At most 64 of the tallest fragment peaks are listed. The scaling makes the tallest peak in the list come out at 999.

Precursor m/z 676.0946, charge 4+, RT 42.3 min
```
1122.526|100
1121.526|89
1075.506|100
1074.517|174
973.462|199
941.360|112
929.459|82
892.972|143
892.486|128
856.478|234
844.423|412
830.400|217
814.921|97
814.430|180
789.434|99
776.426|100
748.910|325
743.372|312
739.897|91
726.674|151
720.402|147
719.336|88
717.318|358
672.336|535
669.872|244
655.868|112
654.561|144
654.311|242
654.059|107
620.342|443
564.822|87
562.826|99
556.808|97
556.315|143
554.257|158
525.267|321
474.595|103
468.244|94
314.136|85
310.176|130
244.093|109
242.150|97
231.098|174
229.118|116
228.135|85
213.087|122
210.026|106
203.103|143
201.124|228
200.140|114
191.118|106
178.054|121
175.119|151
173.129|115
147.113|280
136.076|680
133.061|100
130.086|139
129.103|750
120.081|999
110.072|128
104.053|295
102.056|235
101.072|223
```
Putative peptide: KDVDRIVGLDQVTGMTETAFGSAYK - 99%
Molecular formula: C117H189N31O40S | Calculated monoisotopic mass: 2700.3429 Da | Precursor mass error: +2.4 ppm
Fragment assignments: {"imm F": 120.081, "y(1)-H2O+": 129.103, "imm Y": 136.076, "y(6)+": 672.336, "b(11)++": 620.342, "y(8)+": 844.423, "b(14)++": 748.910, "y(5)+": 525.267, "y(7)+": 743.372, "imm M": 104.053, "y(1)+": 147.113, "b(12)++": 669.872, "imm E": 102.056, "VT internal": 201.124, "imm Q": 101.072, "y(9)+": 973.462, "b(15)++": 814.430, "y(10)+": 1074.517, "TE internal": 231.098, "b(13)++": 720.402, "b(10)++": 556.315, "TE-CO internal": 203.103, "y(1)-NH3+": 130.086, "y(2)+": 310.176, "TE-H2O internal": 213.087, "LD internal": 229.118, "VT-CO internal": 173.129, "QV-CO internal": 200.140, "DQ internal": 244.093, "y(4)+": 468.244, "b(14)-H2O++": 739.897, "QV internal": 228.135, "b(17)++": 929.459}

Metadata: Organism of origin: Homo sapiens. Sample details: strain: HUVEC; material: endothelial cell lysate immunoprecipitate; treatment: VEGF; time: 60 min; extract: control IP (mouse IgG); method: nanoLC-MS/MS Q Exactive, label-free DDA. Fragmentation | HCD.